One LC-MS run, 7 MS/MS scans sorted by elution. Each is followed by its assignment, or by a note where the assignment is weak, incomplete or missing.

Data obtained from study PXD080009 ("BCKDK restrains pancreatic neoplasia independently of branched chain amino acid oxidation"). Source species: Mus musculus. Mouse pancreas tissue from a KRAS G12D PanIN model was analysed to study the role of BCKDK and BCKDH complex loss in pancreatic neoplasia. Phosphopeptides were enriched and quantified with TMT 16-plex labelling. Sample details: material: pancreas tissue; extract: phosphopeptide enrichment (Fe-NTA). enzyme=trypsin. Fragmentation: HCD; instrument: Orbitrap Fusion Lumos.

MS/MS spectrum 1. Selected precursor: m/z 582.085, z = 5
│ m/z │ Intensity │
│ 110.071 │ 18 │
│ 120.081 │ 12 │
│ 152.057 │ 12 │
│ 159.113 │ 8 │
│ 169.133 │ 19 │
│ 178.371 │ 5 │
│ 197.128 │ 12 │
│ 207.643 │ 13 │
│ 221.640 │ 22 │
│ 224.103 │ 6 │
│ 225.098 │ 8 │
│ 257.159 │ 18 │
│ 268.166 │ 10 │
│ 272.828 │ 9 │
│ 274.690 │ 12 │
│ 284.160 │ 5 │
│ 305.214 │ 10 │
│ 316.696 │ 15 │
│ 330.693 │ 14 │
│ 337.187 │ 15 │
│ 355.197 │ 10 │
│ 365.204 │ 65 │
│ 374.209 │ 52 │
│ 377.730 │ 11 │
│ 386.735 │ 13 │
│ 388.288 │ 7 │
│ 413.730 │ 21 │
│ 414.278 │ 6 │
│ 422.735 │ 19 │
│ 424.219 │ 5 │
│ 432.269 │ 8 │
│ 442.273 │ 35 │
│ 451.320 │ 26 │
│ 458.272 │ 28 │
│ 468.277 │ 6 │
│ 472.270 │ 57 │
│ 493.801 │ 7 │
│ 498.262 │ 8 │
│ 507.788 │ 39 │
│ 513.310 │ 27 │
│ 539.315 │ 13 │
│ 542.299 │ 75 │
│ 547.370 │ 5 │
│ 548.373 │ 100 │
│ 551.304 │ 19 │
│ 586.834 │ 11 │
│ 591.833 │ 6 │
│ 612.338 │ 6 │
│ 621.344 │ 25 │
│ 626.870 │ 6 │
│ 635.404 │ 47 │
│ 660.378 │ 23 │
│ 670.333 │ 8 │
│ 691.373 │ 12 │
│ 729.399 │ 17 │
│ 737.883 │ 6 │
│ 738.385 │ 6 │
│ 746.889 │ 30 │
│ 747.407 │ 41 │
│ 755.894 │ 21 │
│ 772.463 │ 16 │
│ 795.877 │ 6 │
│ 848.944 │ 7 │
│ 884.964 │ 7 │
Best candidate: (+304.21)-HAFSPVAS(+79.97)VESAS(+79.97)GETLHSPK(+304.21)
Reliability: strong
Runners-up: (+304.21)-HAFSPVASVES(+79.97)AS(+79.97)GETLHSPK(+304.21), very weak
Explained peaks (best match): y2 (548.373), b8-H3PO4²⁺ (542.299), b4-H2O²⁺ (365.204), b6²⁺ (472.270), b4²⁺ (374.209), y3 (635.404), b4 (747.407), b7²⁺ (507.788), b1 (442.273), b2 (513.310), y1 (451.320), y9-H3PO4²⁺ (621.344), b3 (660.378), b1²⁺ (221.640), b5-H2O²⁺ (413.730), internal PV-CO (169.133), b5²⁺ (422.735), Imm-H (110.071), b2²⁺ (257.159), b4-H2O (729.399), y4 (772.463), b3²⁺ (330.693), y4²⁺ (386.735), internal PV (197.128), Imm-F (120.081), y2²⁺ (274.690), y8²⁺ (586.834), y4-H2O²⁺ (377.730), internal SPVA (355.197), whole tag (305.214), internal PVA (268.166), internal HS (225.098), y9²⁺ (670.333), y6²⁺ (493.801), a1 (414.278), b9-H3PO4²⁺ (591.833), internal SPV (284.160)

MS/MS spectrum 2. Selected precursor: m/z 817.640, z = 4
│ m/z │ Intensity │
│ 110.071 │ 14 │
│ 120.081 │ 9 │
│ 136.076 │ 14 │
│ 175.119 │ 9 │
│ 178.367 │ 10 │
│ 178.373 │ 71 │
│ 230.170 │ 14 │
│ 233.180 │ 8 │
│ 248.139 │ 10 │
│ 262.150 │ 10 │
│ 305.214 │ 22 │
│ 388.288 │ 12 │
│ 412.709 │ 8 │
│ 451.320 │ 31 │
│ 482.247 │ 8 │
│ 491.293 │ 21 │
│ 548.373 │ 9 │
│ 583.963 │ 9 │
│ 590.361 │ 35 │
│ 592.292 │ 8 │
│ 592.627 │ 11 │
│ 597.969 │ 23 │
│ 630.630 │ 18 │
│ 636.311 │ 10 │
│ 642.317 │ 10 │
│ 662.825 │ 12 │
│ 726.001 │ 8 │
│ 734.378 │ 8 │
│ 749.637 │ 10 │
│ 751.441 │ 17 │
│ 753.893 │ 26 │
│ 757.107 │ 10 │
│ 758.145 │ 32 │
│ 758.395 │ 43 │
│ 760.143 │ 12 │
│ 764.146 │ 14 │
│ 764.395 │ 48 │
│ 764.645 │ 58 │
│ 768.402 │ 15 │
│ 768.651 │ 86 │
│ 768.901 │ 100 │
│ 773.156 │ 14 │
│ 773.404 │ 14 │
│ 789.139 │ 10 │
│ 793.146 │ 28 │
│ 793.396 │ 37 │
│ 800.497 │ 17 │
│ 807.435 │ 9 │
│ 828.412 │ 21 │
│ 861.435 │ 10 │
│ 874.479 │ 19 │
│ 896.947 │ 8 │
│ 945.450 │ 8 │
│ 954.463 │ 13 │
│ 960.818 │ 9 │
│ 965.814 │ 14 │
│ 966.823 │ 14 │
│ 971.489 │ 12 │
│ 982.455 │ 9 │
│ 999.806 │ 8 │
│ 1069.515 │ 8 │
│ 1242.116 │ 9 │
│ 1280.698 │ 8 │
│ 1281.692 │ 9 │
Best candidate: (+304.21)-WVPLHLDDVRPDS(+79.97)QERPGSRNS(+79.97)SR
Reliability: very weak
Runners-up: (+304.21)-WVPLHLDDVRPDSQERPGS(+79.97)RNS(+79.97)SR, very weak; (+304.21)-WVPLHLDDVRPDS(+79.97)QERPGS(+79.97)RNSSR, very weak
Explained peaks (best match): precursor-H3PO4⁴⁺ M+1 (793.396), b2 (590.361), precursor-H3PO4⁴⁺ (793.146), whole tag (305.214), b1 (491.293), b12²⁺ (874.479), b4 (800.497), Imm-H (110.071), y2 (262.150), y1 (175.119), b8 M+1 (1281.692), b8 (1280.698)

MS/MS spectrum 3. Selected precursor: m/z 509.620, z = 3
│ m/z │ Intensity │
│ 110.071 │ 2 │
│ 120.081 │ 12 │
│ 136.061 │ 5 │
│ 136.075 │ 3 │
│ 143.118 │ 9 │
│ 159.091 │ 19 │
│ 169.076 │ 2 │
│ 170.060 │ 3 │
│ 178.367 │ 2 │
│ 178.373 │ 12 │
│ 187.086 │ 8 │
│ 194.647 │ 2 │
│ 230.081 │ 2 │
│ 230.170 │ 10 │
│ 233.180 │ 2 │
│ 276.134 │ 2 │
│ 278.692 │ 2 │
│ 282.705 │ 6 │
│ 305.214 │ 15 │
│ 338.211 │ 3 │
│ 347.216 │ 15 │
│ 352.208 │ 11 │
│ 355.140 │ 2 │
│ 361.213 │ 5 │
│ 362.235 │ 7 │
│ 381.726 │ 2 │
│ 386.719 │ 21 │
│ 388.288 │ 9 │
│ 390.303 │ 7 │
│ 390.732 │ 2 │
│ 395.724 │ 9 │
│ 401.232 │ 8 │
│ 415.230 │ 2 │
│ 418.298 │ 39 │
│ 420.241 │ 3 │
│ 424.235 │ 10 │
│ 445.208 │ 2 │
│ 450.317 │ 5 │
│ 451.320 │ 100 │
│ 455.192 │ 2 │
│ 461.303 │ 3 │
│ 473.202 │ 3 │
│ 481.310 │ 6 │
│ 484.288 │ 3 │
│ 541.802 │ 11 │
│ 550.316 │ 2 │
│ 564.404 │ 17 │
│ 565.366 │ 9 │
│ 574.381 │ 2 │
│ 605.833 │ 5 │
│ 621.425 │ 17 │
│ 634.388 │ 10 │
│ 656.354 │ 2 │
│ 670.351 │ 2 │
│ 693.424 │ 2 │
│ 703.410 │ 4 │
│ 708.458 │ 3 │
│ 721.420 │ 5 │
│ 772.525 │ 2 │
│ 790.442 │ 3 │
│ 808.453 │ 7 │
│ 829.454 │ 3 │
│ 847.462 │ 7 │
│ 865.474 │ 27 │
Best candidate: (+304.21)-LFS(+79.97)SSGLK(+304.21)
Reliability: moderate
Runners-up: (+304.21)-LFSS(+79.97)SGLK(+304.21), very weak
Explained peaks (best match): y1 (451.320), b1 (418.298), b6-H3PO4 (865.474), y2 (564.404), y3 (621.425), whole tag (305.214), Imm-F (120.081), b3-H3PO4 (634.388), b2 (565.366), a1 (390.303), b5-H3PO4 (808.453), y2²⁺ (282.705), b4-H3PO4 (721.420), y4 (708.458)

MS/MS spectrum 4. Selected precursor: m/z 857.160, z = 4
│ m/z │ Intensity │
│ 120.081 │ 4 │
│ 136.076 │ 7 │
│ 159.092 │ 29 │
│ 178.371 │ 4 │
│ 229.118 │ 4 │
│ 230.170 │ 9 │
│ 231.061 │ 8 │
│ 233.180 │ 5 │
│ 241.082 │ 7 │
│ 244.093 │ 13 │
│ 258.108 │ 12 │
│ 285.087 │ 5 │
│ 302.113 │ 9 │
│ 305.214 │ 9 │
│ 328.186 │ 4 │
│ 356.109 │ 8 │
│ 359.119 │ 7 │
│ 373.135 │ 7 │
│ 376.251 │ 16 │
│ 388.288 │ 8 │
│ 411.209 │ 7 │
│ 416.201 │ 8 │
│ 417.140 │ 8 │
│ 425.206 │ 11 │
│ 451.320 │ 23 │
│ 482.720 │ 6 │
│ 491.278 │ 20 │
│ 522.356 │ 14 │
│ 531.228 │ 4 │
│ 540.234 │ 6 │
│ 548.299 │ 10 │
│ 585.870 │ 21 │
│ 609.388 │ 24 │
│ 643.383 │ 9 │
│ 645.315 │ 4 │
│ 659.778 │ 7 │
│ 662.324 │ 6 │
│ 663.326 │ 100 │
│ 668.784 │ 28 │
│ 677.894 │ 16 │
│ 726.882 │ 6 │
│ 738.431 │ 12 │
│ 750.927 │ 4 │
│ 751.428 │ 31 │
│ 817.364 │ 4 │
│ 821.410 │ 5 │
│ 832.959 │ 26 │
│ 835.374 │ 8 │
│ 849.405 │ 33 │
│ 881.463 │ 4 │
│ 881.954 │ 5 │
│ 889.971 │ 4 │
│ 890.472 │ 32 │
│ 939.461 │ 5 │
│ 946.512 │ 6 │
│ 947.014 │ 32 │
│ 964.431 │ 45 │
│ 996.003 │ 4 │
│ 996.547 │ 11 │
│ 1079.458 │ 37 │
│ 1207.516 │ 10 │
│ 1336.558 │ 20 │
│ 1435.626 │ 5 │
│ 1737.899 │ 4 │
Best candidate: (+304.21)-ADGDWDDQEVLDYFS(+79.97)DK(+304.21)ESAK(+304.21)
Reliability: very strong
Explained peaks: b4 (663.326), b6 (964.431), b7 (1079.458), b5 (849.405), y10-H3PO4²⁺ (890.472), y11-H3PO4²⁺ (947.014), y8-H3PO4²⁺ (751.428), Imm-W (159.092), y9-H3PO4²⁺ (832.959), y3 (609.388), y1 (451.320), y5²⁺ (585.870), b2 (491.278), b9 (1336.558), b1 (376.251), y7-H3PO4²⁺ (677.894), y2 (522.356), internal DQ (244.093), internal QE (258.108), y4 (738.431), y12-H3PO4²⁺ (996.547), b8 (1207.516), b3 (548.299), internal DW (302.113), y6²⁺ (643.383), whole tag (305.214), internal DD (231.061), internal DWD (417.140), internal DDQ (359.119), Imm-Y (136.076), internal DQE (373.135), y7²⁺ (726.882), b10 (1435.626), y9²⁺ (881.954), y15³⁺ (821.410), y10²⁺ (939.461), internal EV (229.118), b4-H2O (645.315), internal VLD (328.186), Imm-F (120.081), y11²⁺ (996.003)

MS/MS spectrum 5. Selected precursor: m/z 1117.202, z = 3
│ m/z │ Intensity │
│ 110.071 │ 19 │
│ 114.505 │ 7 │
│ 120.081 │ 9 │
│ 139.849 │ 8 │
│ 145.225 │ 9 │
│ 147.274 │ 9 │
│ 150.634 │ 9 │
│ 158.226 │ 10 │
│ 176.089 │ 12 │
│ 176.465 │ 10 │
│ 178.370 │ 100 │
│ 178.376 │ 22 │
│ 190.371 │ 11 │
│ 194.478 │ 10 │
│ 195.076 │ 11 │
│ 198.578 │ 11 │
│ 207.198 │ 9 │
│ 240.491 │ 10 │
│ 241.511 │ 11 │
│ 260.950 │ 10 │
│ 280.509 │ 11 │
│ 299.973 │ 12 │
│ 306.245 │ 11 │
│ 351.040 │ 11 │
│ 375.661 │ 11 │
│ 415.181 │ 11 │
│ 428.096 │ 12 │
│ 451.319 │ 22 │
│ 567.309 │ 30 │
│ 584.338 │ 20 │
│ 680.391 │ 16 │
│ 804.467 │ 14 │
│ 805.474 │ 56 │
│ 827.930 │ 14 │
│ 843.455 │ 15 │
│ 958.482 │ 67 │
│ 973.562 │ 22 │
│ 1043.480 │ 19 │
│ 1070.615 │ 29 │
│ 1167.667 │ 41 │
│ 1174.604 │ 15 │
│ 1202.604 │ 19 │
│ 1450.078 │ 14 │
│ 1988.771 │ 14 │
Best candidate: (+304.21)-FDIYDPFHPTDEAYS(+79.97)PPPAPEQK(+304.21)
Reliability: moderate
Runners-up: (+304.21)-FDIYDPFHPT(+79.97)DEAYSPPPAPEQK(+304.21), very weak; (+304.21)-FDIYDPFHPTDEAY(+79.97)SPPPAPEQK(+304.21), very weak
Explained peaks (best match): b5 (958.482), y4 (805.474), y8 (1167.667), b2 (567.309), y7 (1070.615), y1 (451.319), y6 (973.562), y8²⁺ (584.338), b7 (1202.604), Imm-H (110.071), b3 (680.391), a7 (1174.604), b4 (843.455), Imm-F (120.081)

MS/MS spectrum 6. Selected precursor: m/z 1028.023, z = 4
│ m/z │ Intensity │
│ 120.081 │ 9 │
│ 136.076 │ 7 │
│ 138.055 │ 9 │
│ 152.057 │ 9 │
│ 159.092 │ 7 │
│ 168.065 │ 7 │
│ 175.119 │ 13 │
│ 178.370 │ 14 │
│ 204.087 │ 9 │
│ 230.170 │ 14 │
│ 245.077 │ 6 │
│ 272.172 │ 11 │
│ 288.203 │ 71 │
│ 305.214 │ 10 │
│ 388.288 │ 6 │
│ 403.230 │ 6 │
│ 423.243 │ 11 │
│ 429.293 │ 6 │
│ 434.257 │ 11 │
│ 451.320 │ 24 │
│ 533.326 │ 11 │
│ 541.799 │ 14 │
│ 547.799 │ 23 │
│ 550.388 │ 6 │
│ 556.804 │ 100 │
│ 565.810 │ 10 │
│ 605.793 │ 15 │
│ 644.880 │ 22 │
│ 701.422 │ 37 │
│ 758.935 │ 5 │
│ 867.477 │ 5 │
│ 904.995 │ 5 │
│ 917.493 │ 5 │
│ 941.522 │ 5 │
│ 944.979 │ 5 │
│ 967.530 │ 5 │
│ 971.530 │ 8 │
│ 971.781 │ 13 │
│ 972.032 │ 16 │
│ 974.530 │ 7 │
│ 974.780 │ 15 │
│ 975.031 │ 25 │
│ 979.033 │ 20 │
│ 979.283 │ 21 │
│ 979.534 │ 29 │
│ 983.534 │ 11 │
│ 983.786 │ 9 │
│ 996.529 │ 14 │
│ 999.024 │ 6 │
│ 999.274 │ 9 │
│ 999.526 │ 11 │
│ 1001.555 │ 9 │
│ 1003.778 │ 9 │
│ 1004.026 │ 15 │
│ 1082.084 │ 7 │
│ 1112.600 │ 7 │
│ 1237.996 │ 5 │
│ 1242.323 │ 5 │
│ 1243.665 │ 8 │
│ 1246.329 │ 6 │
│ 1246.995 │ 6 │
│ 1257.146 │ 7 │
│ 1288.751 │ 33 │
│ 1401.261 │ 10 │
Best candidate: (+304.21)-EVS(+79.97)SRPST(+79.97)PGLSVVSGISATSEDIPNK(+304.21)IEDLR
Reliability: very weak
Runners-up: (+304.21)-EVSS(+79.97)RPST(+79.97)PGLSVVSGISATSEDIPNK(+304.21)IEDLR, very weak; (+304.21)-EVS(+79.97)SRPS(+79.97)TPGLSVVSGISATSEDIPNK(+304.21)IEDLR, very weak; (+304.21)-EVSS(+79.97)RPS(+79.97)TPGLSVVSGISATSEDIPNK(+304.21)IEDLR, very weak
Explained peaks (best match): y2 (288.203), y9²⁺ (701.422), y8 (1288.751), y8²⁺ (644.880), b8-H3PO4²⁺ (605.793), y15²⁺ (996.529), y1 (175.119), b1 (434.257), b2 (533.326), b5-H3PO4²⁺ (423.243), whole tag (305.214), y24²⁺ (1401.261), internal PNK(+304.21)IED (1001.555), y3 (403.230), y13²⁺ (917.493), y10²⁺ (758.935)

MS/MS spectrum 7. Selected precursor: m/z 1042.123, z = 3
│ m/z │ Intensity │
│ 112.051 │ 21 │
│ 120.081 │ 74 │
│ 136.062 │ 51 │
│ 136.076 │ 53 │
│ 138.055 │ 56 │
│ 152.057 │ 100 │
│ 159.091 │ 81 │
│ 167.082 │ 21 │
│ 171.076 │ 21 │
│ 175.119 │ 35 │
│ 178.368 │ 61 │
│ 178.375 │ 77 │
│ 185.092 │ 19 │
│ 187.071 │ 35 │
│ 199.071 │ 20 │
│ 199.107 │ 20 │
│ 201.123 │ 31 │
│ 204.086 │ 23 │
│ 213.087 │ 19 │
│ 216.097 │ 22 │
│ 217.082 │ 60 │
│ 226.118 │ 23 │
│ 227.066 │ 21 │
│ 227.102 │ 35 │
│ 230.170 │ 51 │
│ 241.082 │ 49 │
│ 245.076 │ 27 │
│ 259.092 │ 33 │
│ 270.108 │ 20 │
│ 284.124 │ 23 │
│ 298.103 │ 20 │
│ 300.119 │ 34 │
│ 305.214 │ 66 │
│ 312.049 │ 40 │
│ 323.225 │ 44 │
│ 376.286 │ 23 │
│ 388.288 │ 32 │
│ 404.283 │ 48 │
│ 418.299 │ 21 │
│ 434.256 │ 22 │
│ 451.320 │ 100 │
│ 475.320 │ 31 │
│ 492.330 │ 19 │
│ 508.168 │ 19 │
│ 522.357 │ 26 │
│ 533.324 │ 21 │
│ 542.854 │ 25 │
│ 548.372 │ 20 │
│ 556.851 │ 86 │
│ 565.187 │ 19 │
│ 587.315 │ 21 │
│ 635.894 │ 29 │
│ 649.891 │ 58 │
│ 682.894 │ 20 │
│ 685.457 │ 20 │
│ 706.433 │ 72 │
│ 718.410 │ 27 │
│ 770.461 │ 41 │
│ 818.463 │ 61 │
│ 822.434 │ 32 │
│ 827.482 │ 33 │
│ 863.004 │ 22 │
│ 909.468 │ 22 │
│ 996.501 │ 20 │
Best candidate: (+304.21)-K(+304.21)FVEWLQNAEEES(+79.97)ES(+79.97)EGEES
Reliability: strong
Explained peaks: b4²⁺ (556.851), Imm-W (159.091), Imm-F (120.081), b6²⁺ (706.433), whole tag (305.214), y2-H2O (217.082), b5²⁺ (649.891), b7²⁺ (770.461), b8²⁺ (827.482), b9²⁺ (863.004), b3²⁺ (492.330)